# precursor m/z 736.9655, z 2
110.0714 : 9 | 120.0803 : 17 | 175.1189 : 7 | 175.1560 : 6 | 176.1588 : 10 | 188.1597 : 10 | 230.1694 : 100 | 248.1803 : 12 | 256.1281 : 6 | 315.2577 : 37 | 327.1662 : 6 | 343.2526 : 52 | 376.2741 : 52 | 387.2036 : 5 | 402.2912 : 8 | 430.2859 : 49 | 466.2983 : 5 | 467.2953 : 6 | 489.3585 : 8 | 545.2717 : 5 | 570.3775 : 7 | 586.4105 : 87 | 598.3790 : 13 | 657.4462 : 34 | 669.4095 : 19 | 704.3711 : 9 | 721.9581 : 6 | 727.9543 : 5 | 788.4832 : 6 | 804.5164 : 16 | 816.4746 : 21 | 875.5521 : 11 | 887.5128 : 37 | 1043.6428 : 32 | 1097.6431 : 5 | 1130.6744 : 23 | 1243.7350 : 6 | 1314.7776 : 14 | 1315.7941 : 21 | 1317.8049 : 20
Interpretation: [+229.1629]-ISPAAFAPLK[+229.1629]
Estimated confidence: 99%
Mods: a TMT 6/10/11-plex tag on the N-terminus and a TMT 6/10/11-plex tag on K10
Calculated monoisotopic mass: 1471.9168 Da
Error: -0.3 ppm
Intensity explained: 82%
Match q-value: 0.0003
Source protein: Decorin (DCN, P28675)
Residues: 118-127
Species: Gallus gallus
Neutral mass: 1471.916 Da
Annotated peaks: 376.27 [y1]; 489.36 [y2]; 586.41 [y3]; 657.45 [y4]; 804.52 [y5]; 875.55 [y6]; 1043.64 [y8]; 1130.67 [y9]; 343.25 [b1]; 430.29 [b2]; 598.38 [b4]; 669.41 [b5]; 816.47 [b6]; 887.51 [b7]; 1097.64 [b9]; 315.26 [a1]; 402.29 [a2]; 570.38 [a4]; 788.48 [a6]; 727.95 [parent-H2O^2+]; 256.13 [internal SPA]; 327.17 [internal SPAA]; 387.20 [internal PAAF]; 120.08 [Imm-F]; 230.17 [tag ion]

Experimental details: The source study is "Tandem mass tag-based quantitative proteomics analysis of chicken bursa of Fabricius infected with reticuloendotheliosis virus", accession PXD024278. Biological source: Gallus gallus. The sample: strain: specific-pathogen-free chicken; material: bursa of Fabricius; fraction: 8. Peptides were produced with trypsin as the protease. Fragmentation was carried out by HCD, with Q Exactive Plus as the instrument.